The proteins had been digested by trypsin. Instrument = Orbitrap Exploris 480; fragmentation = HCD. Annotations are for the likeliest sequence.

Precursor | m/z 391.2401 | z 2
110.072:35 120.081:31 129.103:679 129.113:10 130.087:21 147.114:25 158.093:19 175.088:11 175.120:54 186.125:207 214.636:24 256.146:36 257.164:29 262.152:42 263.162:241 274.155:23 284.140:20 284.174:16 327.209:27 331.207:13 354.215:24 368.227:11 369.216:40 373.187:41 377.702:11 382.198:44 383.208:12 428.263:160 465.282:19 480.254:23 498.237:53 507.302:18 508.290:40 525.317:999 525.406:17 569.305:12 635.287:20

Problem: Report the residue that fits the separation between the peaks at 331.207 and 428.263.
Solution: The separation is 97.056, consistent with proline (P) at residue mass 97.053.

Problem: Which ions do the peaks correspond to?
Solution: 175.12 -> y1; 331.21 -> y3; 428.26 -> y4; 214.64 -> y4++; 525.32 -> y5; 263.16 -> y5++; 327.21 -> y6++; 257.16 -> b3; 354.22 -> b4; 158.09 -> y1-NH3; 508.29 -> y5-NH3; 186.13 -> internal GK; 129.11 -> imm(R)

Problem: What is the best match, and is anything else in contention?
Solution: AGKPPVGR (firm)

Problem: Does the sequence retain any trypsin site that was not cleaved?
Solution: It has none.

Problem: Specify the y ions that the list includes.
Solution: y1, y3, y4, y5 and y6.

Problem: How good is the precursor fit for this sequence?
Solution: The expected m/z is 391.2376, making the error +6.4 ppm.

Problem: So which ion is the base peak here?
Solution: Ion: y5. m/z: 525.317. Corresponds to the last 5 residues (PPVGR), charge 1+.